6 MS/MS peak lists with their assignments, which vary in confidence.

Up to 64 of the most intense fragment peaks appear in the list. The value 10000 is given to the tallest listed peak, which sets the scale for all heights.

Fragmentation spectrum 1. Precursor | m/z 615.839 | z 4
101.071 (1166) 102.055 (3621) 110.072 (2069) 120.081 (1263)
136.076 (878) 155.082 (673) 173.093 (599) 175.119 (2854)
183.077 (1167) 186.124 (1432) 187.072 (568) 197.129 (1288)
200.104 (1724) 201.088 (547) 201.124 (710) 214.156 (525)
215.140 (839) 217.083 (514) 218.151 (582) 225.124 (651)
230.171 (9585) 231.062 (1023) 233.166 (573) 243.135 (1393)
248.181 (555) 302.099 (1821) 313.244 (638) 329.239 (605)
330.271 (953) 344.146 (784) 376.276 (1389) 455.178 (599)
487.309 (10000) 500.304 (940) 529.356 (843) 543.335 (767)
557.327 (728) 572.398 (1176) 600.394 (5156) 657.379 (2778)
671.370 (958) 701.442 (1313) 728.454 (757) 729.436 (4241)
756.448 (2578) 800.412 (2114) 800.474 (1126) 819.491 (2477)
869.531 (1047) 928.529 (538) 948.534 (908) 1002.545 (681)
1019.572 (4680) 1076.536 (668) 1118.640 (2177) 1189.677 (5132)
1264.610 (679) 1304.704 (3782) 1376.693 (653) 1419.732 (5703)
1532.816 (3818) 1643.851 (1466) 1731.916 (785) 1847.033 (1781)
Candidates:
1) K(tmt)ELEAQLDDAVAEASK(tmt)ER (confidence 0.65)
2) (tmt)-KELEAQLDDAVAEASK(tmt)ER (confidence 0.35)
Protein's organism: Homo sapiens
Peak identities (best match):
487.309 b2
230.171 cleaved tag
1419.732 y11
600.394 b3
1189.677 y9
1019.572 y7
729.436 b4
1532.816 y12
1304.704 y10
102.055 immonium E
175.119 y1
819.491 y5
1118.640 y8
302.099 DDA internal
200.104 AQ internal
1643.851 y13-NH3
243.135 EL internal
701.442 a4
572.398 a3
183.077 EA-H2O internal
101.071 immonium Q
800.474 b5
231.062 DD internal
330.271 a1
948.534 y6
215.140 EL-CO internal
1731.916 y14
344.146 LDD internal
1002.545 y7-NH3
225.124 EL-H2O internal
173.093 EA-CO internal
187.072 DA internal
201.088 EA internal
928.529 b6

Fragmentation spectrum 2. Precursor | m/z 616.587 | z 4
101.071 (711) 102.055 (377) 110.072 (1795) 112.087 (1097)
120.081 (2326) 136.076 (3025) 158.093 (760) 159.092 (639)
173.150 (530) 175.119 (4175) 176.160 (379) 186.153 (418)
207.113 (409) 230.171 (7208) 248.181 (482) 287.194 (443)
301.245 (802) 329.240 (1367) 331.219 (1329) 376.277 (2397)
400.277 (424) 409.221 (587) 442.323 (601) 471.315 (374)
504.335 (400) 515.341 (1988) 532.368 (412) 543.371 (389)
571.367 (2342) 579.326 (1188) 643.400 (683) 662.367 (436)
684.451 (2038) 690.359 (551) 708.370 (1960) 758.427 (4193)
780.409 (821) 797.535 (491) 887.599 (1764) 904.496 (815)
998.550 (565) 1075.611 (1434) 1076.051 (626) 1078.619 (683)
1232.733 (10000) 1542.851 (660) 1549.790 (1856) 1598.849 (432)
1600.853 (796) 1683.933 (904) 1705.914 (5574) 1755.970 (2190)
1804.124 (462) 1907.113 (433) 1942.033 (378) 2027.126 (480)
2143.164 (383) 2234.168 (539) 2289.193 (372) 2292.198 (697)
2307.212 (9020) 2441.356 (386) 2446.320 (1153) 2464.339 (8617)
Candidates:
1) (tmt)-TIAQDYGVLK(tmt)ADEGISFR plus a sodium ion in place of a proton (+21.982 Da), site not determined (confidence 0.90)
Protein's organism: Homo sapiens
Peak identities:
230.171 cleaved tag
1705.914 y13
758.427 b5
175.119 y1
136.076 immonium Y
120.081 immonium F
1755.970 b12
515.341 b3
708.370 y6
331.219 b1
579.326 y5
112.087 immonium R-NH3
158.093 y1-NH3
101.071 immonium Q
643.400 b4
1542.851 y12
409.221 y3
690.359 y6-H2O
1942.033 b14
102.055 immonium E

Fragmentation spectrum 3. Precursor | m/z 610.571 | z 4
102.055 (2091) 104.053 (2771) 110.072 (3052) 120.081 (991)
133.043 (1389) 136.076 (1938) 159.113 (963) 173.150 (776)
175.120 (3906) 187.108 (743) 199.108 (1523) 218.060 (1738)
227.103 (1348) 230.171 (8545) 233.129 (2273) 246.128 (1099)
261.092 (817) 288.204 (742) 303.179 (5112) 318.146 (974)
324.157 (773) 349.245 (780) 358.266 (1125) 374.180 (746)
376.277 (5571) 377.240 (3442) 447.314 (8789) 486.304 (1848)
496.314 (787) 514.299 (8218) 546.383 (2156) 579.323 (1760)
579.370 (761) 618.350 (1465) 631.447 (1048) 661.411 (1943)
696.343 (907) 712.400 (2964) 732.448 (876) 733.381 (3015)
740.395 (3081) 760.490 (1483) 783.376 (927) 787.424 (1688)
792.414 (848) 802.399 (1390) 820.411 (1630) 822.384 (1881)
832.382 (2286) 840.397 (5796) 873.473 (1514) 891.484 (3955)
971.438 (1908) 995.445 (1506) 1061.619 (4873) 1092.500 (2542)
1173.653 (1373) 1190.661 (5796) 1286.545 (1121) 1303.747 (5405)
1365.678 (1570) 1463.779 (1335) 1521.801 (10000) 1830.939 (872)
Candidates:
1) (tmt)-KMEDSVGC(cam)LETAEEVK(tmt)R (confidence 0.90)
2) K(tmt)MEDSVGC(cam)LETAEEVK(tmt)R (confidence 0.10)
Calculated mass: 2438.2551 Da | Matched intensity: 34% | Protein's organism: Homo sapiens | Stretches of unproven order: M2-E3, V6-G7, T11-E13, V15-K16
Peak identities (best match):
230.171 cleaved tag
840.397 b13 2+
1190.661 y8
1303.747 y9
1061.619 y7
175.120 y1
733.381 b4
104.053 immonium M
102.055 immonium E
820.411 b5
760.490 y4
618.350 b3
802.399 b5-H2O
133.043 immonium C(cam)
1463.779 y10
358.266 b1
631.447 y3
792.414 a5

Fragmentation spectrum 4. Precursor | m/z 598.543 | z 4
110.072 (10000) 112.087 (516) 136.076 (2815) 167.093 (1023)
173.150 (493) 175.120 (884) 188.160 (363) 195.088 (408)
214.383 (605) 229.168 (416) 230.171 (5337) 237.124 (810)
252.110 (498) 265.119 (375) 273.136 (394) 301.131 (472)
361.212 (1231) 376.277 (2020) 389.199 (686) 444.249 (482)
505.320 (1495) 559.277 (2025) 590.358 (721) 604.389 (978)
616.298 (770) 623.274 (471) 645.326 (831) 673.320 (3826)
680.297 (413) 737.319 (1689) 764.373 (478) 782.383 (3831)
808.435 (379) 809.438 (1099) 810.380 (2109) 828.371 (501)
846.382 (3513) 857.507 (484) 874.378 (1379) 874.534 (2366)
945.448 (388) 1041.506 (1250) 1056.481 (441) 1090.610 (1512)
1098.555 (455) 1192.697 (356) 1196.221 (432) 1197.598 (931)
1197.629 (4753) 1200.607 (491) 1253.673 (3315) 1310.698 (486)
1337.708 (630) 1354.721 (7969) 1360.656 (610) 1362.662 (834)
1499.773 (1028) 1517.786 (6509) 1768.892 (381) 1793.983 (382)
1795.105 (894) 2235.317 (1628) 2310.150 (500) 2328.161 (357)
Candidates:
1) (tmt)-MM(ox)N(deam)GGHYTYSENRVEK(tmt) (confidence 0.95)
Calculated mass: 2390.1401 Da | Matched intensity: 72% | Protein's organism: Homo sapiens | Stretches of unproven order: M2-N3, S10-E11, N12-R13
Peak identities:
110.072 immonium H
1354.721 y9
1517.786 y10
230.171 cleaved tag
673.320 b5-CH4SO
846.382 a6
1253.673 y8
136.076 immonium Y
874.534 y5
810.380 b6-CH4SO
559.277 b3-CH4SO
376.277 y1
737.319 b5
1090.610 y7
505.320 y2
874.378 b6
361.212 b1
1499.773 y10-H2O
167.093 GH-CO internal
604.389 y3
237.124 YT-CO internal
616.298 b4-CH4SO
112.087 immonium R-NH3
252.110 GGH internal
857.507 y5-NH3
444.249 b2-CH4SO
301.131 HY internal
623.274 b3
680.297 b4
195.088 GH internal
273.136 HY-CO internal
1768.892 y13
265.119 YT internal

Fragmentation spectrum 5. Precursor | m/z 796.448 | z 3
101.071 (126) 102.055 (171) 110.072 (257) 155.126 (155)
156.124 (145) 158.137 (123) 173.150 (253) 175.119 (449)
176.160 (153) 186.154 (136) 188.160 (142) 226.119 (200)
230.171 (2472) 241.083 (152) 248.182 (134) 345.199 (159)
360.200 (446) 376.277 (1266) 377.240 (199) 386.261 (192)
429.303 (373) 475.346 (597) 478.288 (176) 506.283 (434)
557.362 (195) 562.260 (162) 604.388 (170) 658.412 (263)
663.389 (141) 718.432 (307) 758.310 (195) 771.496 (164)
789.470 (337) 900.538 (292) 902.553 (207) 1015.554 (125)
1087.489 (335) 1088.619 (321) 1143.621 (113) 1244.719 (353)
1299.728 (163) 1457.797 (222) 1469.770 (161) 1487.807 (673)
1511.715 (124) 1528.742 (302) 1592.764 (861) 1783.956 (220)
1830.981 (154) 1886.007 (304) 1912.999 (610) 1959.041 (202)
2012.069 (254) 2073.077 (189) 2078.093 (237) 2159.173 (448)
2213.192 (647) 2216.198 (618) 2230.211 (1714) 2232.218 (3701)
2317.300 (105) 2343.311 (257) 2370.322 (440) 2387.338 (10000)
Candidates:
1) AK(tmt)QTLENERGELANEVK(tmt) (confidence 0.99)
Calculated mass: 2386.3222 Da | Matched intensity: 57% | Protein's organism: Homo sapiens | Stretches of unproven order: A1-K2, N7-E8, G10-E11
Peak identities:
2387.338 p
230.171 cleaved tag
376.277 y1
1487.807 y11
1912.999 b15
475.346 y2
429.303 b2
1244.719 y9
789.470 y5
1088.619 y8
718.432 y4
900.538 b6
658.412 b4
2012.069 b16
1783.956 b14
902.553 y6
1959.041 y15
557.362 b3
102.055 immonium E
604.388 y3
771.496 b5
1299.728 b9
1830.981 y14
101.071 immonium Q
1143.621 b8

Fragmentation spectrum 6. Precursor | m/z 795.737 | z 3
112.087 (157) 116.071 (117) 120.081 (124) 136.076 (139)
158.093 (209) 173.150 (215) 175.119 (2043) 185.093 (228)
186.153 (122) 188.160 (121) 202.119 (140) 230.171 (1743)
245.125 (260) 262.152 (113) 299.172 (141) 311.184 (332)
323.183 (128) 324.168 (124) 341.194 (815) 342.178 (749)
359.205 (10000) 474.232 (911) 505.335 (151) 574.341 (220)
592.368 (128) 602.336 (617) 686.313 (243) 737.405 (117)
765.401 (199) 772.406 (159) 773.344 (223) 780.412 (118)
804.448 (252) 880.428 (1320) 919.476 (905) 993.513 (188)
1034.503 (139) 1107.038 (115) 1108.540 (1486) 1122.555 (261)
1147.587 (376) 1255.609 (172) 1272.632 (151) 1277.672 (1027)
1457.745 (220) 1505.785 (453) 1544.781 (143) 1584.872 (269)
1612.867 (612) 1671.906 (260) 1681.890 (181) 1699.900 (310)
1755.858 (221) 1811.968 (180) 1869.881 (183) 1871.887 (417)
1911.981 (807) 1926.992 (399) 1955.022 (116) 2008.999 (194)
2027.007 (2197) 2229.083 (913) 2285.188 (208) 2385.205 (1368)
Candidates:
1) (tmt)-SGK(succ)YDLDFK(tmt)SPDDPSR (confidence 0.90)
Calculated mass: 2384.1902 Da | Matched intensity: 81% | Protein's organism: Homo sapiens | Stretches of unproven order: S1-K3, P11-D12
Peak identities:
359.205 y3
2027.007 b13
175.119 y1
230.171 cleaved tag
1108.540 b7
2385.205 p
880.428 b5
1277.672 y9
474.232 y4
341.194 y3-H2O
1911.981 b12
342.178 y3-NH3
602.336 b3
1612.867 b9
1505.785 y11
1699.900 b10
1584.872 a9
245.125 y2-NH3
1671.906 a10
686.313 y6
185.093 SP internal
773.344 y7
574.341 a3
158.093 y1-NH3
765.401 b4
2008.999 b13-H2O
993.513 b6
1681.890 b10-H2O
1255.609 b8
112.087 immonium R-NH3
505.335 FK(tmt) internal
136.076 immonium Y
592.368 FK(tmt)S internal
120.081 immonium F
737.405 a4
262.152 y2

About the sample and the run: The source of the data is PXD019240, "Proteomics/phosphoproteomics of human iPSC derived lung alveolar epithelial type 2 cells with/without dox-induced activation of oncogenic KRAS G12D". The sample originates from Homo sapiens. Digestion of the proteins employed trypsin. What were the spectra measured on? Q Exactive HF-X. Where isotope peaks gave a fragment's charge, it was converted to its singly charged m/z.